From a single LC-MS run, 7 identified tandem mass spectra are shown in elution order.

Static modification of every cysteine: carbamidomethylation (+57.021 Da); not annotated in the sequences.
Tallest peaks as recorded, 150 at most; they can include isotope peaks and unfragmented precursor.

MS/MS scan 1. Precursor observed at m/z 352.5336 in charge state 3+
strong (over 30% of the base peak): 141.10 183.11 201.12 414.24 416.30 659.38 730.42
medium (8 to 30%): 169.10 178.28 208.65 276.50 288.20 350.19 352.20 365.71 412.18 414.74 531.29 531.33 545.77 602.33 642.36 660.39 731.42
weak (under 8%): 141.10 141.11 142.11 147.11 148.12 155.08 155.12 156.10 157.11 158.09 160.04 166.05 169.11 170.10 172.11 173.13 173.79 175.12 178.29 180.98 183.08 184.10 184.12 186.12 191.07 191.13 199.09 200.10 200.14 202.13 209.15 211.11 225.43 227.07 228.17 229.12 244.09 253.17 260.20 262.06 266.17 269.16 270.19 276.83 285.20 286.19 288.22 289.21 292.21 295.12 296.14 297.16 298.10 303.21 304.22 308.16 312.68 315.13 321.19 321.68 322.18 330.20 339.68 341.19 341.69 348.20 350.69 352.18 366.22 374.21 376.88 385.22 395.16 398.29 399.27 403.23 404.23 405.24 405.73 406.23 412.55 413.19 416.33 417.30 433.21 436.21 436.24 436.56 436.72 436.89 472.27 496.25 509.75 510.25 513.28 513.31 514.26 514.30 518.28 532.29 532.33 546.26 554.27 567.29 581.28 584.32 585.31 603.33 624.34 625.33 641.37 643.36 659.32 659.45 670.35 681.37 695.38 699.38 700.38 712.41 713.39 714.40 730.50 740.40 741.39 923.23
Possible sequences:
#1 EVPAQDLRK [high]
Formula: C45H78N14O15 | Calculated mass: 1054.5771 Da
Matched peaks: y1 = 147.11, y2 = 303.21, y3 = 416.30, y3++ = 208.65, y4 = 531.33, y4++ = 266.17, y5 = 659.38, y5++ = 330.20, y6 = 730.42, y6++ = 365.71, y7++ = 414.24, y7+++ = 276.50, b2 = 229.12, y2-H2O = 285.20, y2-NH3 = 286.19, y3-H2O = 398.29, y3-NH3 = 399.27, y3-NH3++ = 200.14, y4-H2O = 513.31, y4-NH3 = 514.30, y5-H2O = 641.37, y5-NH3 = 642.36, y5-H2O++ = 321.19, y5-NH3++ = 321.68, y6-H2O = 712.41, y6-NH3 = 713.39, y7-H2O++ = 405.24, y7-NH3++ = 405.73, b2-H2O = 211.11, b3-H2O = 308.16, a2 = 201.12, internal PA-CO = 141.10, internal PA = 169.10, internal AQ-CO = 172.11, internal AQ = 200.10, internal QD = 244.09, internal LR = 270.19, internal PAQ = 297.16, internal AQD = 315.13, internal DLR = 385.22, internal PAQD = 412.18, internal QDLR = 513.28, internal PAQDLR = 681.37, internal PA-CO isotope = 142.11, y1 isotope = 148.12, internal PA isotope = 170.10, a2 isotope = 202.13, y3++ isotope = 209.15, y7+++ isotope = 276.83, y2 isotope = 304.22, y5-NH3++ isotope = 322.18, y6++ isotope = 366.22, y7-NH3++ isotope = 406.23, internal PAQD isotope = 413.19, y7++ isotope = 414.74, y3 isotope = 417.30, y4 isotope = 532.33, y5-NH3 isotope = 643.36, y5 isotope = 660.39, y6-NH3 isotope = 714.40, y6 isotope = 731.42

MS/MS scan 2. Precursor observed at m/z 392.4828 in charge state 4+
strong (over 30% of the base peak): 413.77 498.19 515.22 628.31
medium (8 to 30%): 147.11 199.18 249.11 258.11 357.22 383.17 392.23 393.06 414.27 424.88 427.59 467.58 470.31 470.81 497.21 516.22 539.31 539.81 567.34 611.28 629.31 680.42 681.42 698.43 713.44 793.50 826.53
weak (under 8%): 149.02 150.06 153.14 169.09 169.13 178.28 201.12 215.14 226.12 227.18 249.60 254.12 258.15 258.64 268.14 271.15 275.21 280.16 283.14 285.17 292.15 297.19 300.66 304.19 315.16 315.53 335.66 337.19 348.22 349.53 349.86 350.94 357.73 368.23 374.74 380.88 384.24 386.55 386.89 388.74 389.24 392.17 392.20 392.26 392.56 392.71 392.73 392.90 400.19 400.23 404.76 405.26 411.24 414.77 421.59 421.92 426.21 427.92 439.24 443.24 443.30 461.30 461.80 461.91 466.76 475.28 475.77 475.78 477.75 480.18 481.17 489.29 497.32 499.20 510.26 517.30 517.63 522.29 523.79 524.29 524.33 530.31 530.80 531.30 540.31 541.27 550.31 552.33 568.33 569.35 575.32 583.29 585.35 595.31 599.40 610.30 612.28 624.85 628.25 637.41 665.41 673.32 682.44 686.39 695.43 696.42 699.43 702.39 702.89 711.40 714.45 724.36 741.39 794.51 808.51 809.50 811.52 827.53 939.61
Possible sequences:
#1 QRDDILINRPAKK [high]
Formula: C67H119N23O20 | Calculated mass: 1565.9002 Da
Matched peaks: y1 = 147.11, y2 = 275.21, y4 = 443.30, y5 = 599.40, y6 = 713.44, y6++ = 357.22, y7 = 826.53, y7++ = 413.77, y8 = 939.61, y8++ = 470.31, b2 = 285.17, b3 = 400.19, b4 = 515.22, b4++ = 258.11, b5 = 628.31, b6 = 741.39, y6-NH3 = 696.42, y7-NH3 = 809.50, y7-NH3++ = 405.26, y8-NH3++ = 461.80, b2-NH3 = 268.14, b3-NH3 = 383.17, b4-H2O = 497.21, b4-NH3 = 498.19, b4-H2O++ = 249.11, b4-NH3++ = 249.60, b5-H2O = 610.30, b5-NH3 = 611.28, b6-NH3 = 724.36, b12-NH3++ = 702.39, internal IL-CO = 199.18, internal IL = 227.18, internal NR = 271.15, internal PAK = 297.19, internal INR = 384.24, internal NRPA = 439.24, internal LINR = 497.32, y6++ isotope = 357.73, y7++ isotope = 414.27, y7++ 2nd isotope = 414.77, y8++ isotope = 470.81, b4-NH3 isotope = 499.20, b4 isotope = 516.22, b5-NH3 isotope = 612.28, b5 isotope = 629.31, b12-NH3++ isotope = 702.89, y6 isotope = 714.45, y7 isotope = 827.53

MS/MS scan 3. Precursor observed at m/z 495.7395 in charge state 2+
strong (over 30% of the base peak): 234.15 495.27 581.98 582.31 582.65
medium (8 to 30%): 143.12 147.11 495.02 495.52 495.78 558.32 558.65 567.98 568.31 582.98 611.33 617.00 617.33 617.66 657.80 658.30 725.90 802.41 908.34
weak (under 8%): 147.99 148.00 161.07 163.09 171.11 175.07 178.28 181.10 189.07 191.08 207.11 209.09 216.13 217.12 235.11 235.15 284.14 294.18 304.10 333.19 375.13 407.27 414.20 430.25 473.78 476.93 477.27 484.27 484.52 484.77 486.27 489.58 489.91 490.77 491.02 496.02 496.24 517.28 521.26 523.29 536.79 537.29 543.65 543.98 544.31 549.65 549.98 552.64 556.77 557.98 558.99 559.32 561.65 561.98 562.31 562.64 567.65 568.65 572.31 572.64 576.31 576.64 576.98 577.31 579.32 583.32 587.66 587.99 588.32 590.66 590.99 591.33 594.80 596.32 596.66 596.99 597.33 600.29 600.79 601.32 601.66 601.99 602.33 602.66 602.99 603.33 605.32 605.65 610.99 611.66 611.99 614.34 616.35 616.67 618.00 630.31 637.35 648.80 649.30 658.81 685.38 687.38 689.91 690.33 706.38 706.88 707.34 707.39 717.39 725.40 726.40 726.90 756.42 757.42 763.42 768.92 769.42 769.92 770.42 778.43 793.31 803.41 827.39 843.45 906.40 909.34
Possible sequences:
#1 GMDAVSPWK [fairly high]
Formula: C44H67N11O13S | Calculated mass: 989.4641 Da
Matched peaks: y1 = 147.11, y2 = 333.19, y3 = 430.25, y4 = 517.28, y5 = 616.35, y6 = 687.38, y7 = 802.41, b2 = 189.07, b3 = 304.10, b4 = 375.13, a2 = 161.07, y7 isotope = 803.41

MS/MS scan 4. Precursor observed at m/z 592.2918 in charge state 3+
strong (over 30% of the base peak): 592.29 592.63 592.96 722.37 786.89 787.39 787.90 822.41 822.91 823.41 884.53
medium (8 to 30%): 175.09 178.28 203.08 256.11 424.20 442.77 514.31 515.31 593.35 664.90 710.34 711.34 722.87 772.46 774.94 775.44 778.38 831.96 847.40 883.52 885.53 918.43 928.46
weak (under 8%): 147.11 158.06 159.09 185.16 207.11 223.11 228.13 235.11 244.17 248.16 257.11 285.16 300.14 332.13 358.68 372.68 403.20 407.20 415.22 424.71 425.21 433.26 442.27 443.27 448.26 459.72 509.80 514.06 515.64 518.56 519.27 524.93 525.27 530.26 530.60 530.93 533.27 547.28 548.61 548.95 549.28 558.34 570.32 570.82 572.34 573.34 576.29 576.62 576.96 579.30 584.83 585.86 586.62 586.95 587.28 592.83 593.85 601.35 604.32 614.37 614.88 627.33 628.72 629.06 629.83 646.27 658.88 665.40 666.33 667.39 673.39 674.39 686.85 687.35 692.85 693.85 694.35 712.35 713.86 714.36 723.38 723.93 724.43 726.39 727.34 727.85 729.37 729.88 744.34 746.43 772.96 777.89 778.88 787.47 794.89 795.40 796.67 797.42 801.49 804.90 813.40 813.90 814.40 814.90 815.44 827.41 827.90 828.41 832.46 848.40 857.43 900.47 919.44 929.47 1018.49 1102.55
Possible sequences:
#1 MAEANRALAHYRWW [high]
Formula: C81H115N25O19S | Calculated mass: 1773.8522 Da
Matched peaks: y3 = 547.28, y4 = 710.34, y5 = 847.40, y5++ = 424.20, y6 = 918.43, y6++ = 459.72, y8 = 1102.55, y9++ = 629.83, y10++ = 686.85, y11++ = 722.37, y12++ = 786.89, y12+++ = 524.93, y13++ = 822.41, y13+++ = 548.61, b2 = 203.08, b3 = 332.13, b7 = 744.34, b7++ = 372.68, b8 = 857.43, b9 = 928.46, b10++ = 533.27, b12++ = 692.85, y11-NH3++ = 713.86, y12-H2O++ = 777.89, y12-NH3++ = 778.38, y13-H2O++ = 813.40, y13-NH3++ = 813.90, a2 = 175.09, a9 = 900.47, precursor-NH3+++ = 586.62, precursor+++ = 592.29, immonium W = 159.09, y5++ isotope = 424.71, y5++ 2nd isotope = 425.21, y12+++ isotope = 525.27, y13+++ isotope = 548.95, y13+++ 2nd isotope = 549.28, precursor-NH3+++ isotope = 586.95, precursor-NH3+++ 2nd isotope = 587.28, precursor+++ isotope = 592.63, precursor+++ 2nd isotope = 592.96, y10++ isotope = 687.35, y4 isotope = 711.34, y4 2nd isotope = 712.35, y11-NH3++ isotope = 714.36, y11++ isotope = 722.87, y11++ 2nd isotope = 723.38, y12-NH3++ isotope = 778.88, y12++ isotope = 787.39, y12++ 2nd isotope = 787.90, y13-NH3++ isotope = 814.40, y13-NH3++ 2nd isotope = 814.90, y13++ isotope = 822.91, y13++ 2nd isotope = 823.41, y5 isotope = 848.40, y6 isotope = 919.44, b9 isotope = 929.47

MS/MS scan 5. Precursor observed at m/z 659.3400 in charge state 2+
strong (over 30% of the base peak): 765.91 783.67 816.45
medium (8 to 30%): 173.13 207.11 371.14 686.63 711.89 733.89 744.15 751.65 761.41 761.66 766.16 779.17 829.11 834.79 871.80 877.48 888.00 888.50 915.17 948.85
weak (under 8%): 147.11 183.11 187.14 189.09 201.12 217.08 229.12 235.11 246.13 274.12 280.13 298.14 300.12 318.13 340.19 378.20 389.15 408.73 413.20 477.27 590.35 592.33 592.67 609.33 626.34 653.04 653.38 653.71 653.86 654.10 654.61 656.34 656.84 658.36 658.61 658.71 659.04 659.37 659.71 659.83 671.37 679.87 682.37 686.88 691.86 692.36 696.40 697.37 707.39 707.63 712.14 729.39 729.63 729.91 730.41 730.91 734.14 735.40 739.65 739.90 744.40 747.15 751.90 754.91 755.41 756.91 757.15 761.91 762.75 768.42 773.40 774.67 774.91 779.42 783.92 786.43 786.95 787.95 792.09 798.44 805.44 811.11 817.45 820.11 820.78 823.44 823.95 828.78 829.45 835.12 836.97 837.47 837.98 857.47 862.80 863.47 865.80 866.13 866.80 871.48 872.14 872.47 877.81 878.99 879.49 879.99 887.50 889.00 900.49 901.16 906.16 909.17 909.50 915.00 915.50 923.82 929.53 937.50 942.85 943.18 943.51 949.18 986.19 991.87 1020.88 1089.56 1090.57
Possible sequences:
#1 EVCIPEIVSGSK [fairly high]
Formula: C56H96N14O20S | Calculated mass: 1316.6646 Da
Matched peaks: y1 = 147.11, y4 = 378.20, y5 = 477.27, y6 = 590.35, y8 = 816.45, y8++ = 408.73, y9 = 929.53, y10 = 1089.56, b2 = 229.12, b3 = 389.15, y8-H2O = 798.44, b3-H2O = 371.14, a2 = 201.12, y8 isotope = 817.45, y10 isotope = 1090.57

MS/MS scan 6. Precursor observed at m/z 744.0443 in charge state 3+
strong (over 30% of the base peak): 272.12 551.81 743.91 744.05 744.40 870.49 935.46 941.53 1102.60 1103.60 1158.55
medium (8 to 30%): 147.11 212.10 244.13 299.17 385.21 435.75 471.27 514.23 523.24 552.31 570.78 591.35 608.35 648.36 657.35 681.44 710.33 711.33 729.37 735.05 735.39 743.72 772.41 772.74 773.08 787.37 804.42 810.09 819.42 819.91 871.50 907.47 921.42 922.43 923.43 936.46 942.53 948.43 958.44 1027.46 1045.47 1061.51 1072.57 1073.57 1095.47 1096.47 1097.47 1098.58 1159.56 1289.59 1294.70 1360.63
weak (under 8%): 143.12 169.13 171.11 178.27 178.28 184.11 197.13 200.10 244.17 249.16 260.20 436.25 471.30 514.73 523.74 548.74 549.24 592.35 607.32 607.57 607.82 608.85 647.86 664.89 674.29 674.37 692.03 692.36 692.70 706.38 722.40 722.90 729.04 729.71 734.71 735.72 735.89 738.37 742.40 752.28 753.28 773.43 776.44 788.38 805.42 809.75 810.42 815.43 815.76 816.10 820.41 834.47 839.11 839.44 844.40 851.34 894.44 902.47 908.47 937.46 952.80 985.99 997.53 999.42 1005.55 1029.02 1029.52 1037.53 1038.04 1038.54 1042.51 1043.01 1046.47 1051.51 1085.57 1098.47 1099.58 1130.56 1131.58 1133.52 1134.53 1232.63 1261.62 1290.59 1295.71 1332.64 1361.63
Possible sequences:
#1 [-17.0265]-QRENYLGNSLMAPVGRWQK [high]
Formula: C98H152N30O28S | Calculated mass: 2229.1113 Da
Matched peaks: y1 = 147.11, y5 = 674.37, y7 = 870.49, y7++ = 435.75, y8 = 941.53, y8++ = 471.27, y9 = 1072.57, b5 = 674.29, b6 = 787.37, b7 = 844.40, b8 = 958.44, b9 = 1045.47, b9++ = 523.24, b10 = 1158.55, b11 = 1289.59, b12 = 1360.63, b18++ = 1042.51, y5-NH3 = 657.35, b9-H2O = 1027.46, b9-H2O++ = 514.23, b10-H2O++ = 570.78, a10 = 1130.56, a12 = 1332.64, precursor-NH3+++ = 738.37, y7++ isotope = 436.25, b9-H2O++ isotope = 514.73, b9++ isotope = 523.74, b6 isotope = 788.38, y7 isotope = 871.50, y8 isotope = 942.53, b18++ isotope = 1043.01, b9 isotope = 1046.47, y9 isotope = 1073.57, b10 isotope = 1159.56, b11 isotope = 1290.59, b12 isotope = 1361.63
Apparently also in the isolation window: ERYNFPNPNPFVEDDMDK (3+), giving b5 = 710.33, y6 = 752.28, y7 = 851.34, b7 = 921.42, y9 = 1095.47

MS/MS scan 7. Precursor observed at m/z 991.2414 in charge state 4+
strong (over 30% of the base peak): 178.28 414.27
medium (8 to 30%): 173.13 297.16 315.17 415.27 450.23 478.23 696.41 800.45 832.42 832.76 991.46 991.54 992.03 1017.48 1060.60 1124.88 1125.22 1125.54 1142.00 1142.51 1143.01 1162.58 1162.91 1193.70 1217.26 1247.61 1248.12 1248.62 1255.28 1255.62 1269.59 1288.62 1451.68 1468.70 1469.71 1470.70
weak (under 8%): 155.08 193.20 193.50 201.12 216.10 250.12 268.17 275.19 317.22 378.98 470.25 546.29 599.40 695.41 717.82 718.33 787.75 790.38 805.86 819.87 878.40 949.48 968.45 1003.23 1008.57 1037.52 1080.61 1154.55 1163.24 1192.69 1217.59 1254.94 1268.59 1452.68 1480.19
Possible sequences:
#1 VTNYIFDSLRGSDPSTHQRPPSEMADFLSDAIPGLK [fairly high]
Formula: C174H269N47O57S | Calculated mass: 3960.9316 Da
Matched peaks: y3 = 317.22, y4 = 414.27, y8 = 800.45, y10 = 1060.60, y23++ = 1247.61, b2 = 201.12, b3 = 315.17, b4 = 478.23, b13 = 1468.70, b21+++ = 790.38, b26++ = 1451.68, y7-H2O = 695.41, b3-H2O = 297.16, a2 = 173.13, a4 = 450.23, internal IPG = 268.17, y4 isotope = 415.27, y23++ isotope = 1248.12, y23++ 2nd isotope = 1248.62, b13 isotope = 1469.71, b13 2nd isotope = 1470.70

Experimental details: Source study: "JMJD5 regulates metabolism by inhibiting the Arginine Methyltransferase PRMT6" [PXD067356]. Species listed for the study: Homo sapiens and Mus musculus. The sample: genotype: JMJD5 wild type. Proteolysis: trypsin. For these measurements the instrument was Orbitrap Fusion Lumos and fragmentation was done by HCD.